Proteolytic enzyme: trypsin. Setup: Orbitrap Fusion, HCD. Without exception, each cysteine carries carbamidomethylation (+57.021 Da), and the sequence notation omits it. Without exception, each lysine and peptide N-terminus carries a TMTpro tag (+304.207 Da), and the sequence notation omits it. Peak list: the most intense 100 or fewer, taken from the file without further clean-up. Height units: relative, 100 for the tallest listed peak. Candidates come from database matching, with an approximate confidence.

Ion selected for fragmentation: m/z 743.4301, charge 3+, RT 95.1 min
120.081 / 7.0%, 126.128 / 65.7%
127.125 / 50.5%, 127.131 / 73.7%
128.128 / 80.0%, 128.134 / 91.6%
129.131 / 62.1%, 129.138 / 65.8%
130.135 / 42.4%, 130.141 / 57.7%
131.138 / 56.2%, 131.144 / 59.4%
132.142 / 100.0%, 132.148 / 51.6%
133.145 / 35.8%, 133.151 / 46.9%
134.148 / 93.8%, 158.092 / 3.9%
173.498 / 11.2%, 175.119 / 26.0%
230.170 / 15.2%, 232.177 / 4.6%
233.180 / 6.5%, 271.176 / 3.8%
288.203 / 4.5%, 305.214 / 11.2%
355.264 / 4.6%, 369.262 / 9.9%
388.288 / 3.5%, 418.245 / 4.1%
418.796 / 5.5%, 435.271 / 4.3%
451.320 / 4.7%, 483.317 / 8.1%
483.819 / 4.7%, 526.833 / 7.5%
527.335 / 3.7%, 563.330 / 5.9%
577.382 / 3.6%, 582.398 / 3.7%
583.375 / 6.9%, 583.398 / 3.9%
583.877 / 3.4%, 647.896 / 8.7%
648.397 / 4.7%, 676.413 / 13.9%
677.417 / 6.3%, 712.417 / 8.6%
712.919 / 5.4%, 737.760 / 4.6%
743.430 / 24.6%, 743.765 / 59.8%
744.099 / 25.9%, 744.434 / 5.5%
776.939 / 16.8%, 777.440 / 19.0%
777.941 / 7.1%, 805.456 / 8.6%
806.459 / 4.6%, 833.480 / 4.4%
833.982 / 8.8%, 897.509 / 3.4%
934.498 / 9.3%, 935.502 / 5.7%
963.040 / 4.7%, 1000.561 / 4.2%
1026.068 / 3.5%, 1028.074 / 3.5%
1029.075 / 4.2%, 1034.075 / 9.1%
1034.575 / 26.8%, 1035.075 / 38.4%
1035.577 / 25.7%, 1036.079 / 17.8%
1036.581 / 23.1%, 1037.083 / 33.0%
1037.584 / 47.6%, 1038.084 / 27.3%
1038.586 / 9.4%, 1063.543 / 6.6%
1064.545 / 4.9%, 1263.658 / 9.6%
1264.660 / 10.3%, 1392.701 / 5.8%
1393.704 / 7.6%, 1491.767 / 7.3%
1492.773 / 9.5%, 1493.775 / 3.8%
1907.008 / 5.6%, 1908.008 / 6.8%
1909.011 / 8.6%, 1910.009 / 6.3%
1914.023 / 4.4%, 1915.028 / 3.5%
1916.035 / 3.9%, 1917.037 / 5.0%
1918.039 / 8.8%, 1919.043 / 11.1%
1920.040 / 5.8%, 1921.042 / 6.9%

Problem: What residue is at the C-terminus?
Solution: Arginine, R.

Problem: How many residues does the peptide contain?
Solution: 13 residues in total.

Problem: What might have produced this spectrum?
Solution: KVESLEEEIQFLR (confidence 99%)

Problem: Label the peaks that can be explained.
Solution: tag reporter 132.142, tag reporter 134.148, tag reporter 128.134, tag reporter 128.128, tag reporter 127.131, tag reporter 129.138, tag reporter 126.128, tag reporter 129.131, precursor+++ M+1 743.765, tag reporter 131.144, tag reporter 130.141, tag reporter 131.138, tag reporter 132.148, tag reporter 127.125, tag reporter 133.151, tag reporter 130.135, tag reporter 133.145, y1 175.119, precursor+++ M+2 744.099, precursor+++ 743.430, b8++ M+1 777.440, b8++ 776.939, y5 676.413, tag ion 305.214, y10 M+1 1264.660, b1++ 369.262, y10 1263.658, y12 M+1 1492.773, y7 934.498, b6++ 647.896, y6 805.456, b7++ 712.417, b3++ 483.317, y11 M+1 1393.704, b4++ 526.833, y12 1491.767, b8++ M+2 777.941, immonium F 120.081, b5++ 583.375, y8 1063.543, y5 M+1 677.417, y4 563.330, y11 1392.701, y7 M+1 935.502, b2++ 418.796, precursor+++ M+3 744.434, b7++ M+1 712.919, y8 M+1 1064.545, b3++ M+1 483.819, b6++ M+1 648.397, y6 M+1 806.459, precursor-NH3+++ 737.760, y2 288.203, b9++ 833.480, y3 435.271, y3-NH3 418.245, y1-NH3 158.092, y12 M+2 1493.775, y2-NH3 271.176, b4++ M+1 527.335, b10++ 897.509, b5++ M+1 583.877

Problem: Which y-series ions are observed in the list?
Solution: y1, y2, y3, y4, y5, y6, y7, y8, y10, y11 and y12.

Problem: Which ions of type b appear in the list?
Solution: b1, b2, b3, b4, b5, b6, b7, b8, b9 and b10.

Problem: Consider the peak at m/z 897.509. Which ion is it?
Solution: The ion b10++ gives the peak at m/z 897.509; it corresponds to the first 10 residues (KVESLEEEIQ), charge 2+.

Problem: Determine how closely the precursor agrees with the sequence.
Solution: That is an error of -1.1 ppm, since the calculated m/z is 743.4309.